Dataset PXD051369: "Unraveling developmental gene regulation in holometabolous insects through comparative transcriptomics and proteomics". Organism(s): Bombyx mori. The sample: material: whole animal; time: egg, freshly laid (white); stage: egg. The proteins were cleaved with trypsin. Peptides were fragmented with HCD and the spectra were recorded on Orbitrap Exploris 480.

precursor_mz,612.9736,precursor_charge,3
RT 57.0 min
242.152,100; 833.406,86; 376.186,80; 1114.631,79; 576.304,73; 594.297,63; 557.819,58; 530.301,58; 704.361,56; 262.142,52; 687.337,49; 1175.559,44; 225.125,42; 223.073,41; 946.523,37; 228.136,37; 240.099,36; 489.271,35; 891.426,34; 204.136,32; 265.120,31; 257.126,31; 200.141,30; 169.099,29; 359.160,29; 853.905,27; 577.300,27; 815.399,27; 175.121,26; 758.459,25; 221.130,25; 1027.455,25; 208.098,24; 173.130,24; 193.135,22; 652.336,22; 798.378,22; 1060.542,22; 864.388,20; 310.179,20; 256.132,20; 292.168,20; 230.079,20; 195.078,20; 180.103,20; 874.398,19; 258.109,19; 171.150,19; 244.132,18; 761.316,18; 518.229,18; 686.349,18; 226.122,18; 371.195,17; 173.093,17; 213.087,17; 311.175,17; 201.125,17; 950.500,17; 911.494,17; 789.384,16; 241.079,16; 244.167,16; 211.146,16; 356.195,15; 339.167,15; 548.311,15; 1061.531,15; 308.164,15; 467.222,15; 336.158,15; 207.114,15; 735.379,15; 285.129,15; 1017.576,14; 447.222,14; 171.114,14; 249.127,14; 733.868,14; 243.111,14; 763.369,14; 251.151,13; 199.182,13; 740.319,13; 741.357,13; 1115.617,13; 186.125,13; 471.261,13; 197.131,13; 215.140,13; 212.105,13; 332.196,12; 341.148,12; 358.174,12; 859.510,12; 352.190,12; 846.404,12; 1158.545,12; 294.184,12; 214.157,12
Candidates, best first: {"LQEYKDNIEQSLNDK": "99%"}
Modifications: none; Molecular formula: C78H125N21O30; Precursor mass error: +4.8 ppm; Matched intensity: 38%; Bonds covered: 12 of 14; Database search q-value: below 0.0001; Source protein: Receptor expression-enhancing protein (693111, A0A8R2GDG7); Taxon: Bombyx mori; Precursor neutral mass: 1835.899 Da
Assigned peaks: 214.16 -> a2; 225.13 -> b2-17; 242.15 -> b2; 244.13 -> y2-18; 262.14 -> y2; 358.17 -> y3-18; 359.16 -> y3-17; 371.20 -> b3; 376.19 -> y3; 471.26 -> y4-18; 489.27 -> y4; 576.30 -> y5; 652.34 -> y11(2+); 686.35 -> y6-18; 687.34 -> y6-17; 704.36 -> y6; 733.87 -> y12(2+); 789.38 -> y13-18(2+); 798.38 -> y13(2+); 815.40 -> y7-18; 833.41 -> y7; 853.91 -> y14-17(2+); 874.40 -> b7-17; 891.43 -> b7; 1060.54 -> y9; 1158.55 -> y10-17; 1175.56 -> y10